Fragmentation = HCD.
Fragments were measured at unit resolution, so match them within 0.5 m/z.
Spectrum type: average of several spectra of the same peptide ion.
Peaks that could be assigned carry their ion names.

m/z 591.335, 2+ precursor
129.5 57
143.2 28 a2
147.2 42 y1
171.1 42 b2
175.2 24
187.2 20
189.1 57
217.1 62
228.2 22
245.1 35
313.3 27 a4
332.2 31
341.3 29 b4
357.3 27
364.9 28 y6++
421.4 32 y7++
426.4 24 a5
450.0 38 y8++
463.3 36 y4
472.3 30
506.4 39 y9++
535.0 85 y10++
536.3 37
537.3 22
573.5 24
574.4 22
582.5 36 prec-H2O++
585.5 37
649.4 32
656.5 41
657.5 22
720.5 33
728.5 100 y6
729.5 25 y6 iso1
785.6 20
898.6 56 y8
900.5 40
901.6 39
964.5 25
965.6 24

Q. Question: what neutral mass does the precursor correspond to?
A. Taking the proton mass 1.00728 off the m/z and then multiplying by 2 gives 1180.655 Da.

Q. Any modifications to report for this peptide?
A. No.

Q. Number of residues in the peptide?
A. Residue count: 11.

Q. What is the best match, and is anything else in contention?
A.
1. IGLGIHQTSQK - confident

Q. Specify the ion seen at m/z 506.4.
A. m/z 506.4, ion y9++, the last 9 residues (LGIHQTSQK), charge 2+.

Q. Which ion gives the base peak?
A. That's y6 at m/z 728.5, in other words the last 6 residues (HQTSQK), charge 1+.